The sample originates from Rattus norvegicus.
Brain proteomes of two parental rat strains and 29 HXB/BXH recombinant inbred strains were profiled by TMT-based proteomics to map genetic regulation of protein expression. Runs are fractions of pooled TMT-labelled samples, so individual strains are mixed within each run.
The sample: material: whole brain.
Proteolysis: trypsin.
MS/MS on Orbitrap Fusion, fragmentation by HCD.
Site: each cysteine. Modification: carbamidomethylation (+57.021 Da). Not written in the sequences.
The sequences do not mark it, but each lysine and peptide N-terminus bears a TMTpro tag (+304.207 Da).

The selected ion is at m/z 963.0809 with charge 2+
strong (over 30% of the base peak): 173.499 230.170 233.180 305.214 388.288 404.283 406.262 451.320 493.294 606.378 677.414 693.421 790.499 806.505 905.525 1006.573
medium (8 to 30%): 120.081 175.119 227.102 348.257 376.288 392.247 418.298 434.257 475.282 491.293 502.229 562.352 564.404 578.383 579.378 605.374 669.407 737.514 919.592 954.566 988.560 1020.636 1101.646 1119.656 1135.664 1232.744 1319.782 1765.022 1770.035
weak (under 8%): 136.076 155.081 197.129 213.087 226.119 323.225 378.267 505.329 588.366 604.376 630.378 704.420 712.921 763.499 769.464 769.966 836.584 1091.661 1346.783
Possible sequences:
#1 TSIAIDTIINQK [0.99]
Modified residues: only the fixed ones | Calculated mass: 1924.1490 Da | Bond coverage: 11 of 11 | Residues whose order the peaks leave open: none
Assignments: 305.214: intact tag | 378.267: a1 | 406.262: b1 | 451.320: y1 | 475.282: b2-H2O | 493.294: b2 | 562.352: y2-NH3 | 578.383: a3 | 579.378: y2 | 588.366: b3-H2O | 606.378: b3 | 677.414: b4 | 693.421: y3 | 790.499: b5 | 806.505: y4 | 905.525: b6 | 919.592: y5 | 954.566: prec-NH3++ | 988.560: b7-H2O | 1006.573: b7 | 1020.636: y6 | 1091.661: a8 | 1101.646: b8-H2O | 1119.656: b8 | 1135.664: y7 | 1232.744: b9 | 1319.782: y9 | 1346.783: b10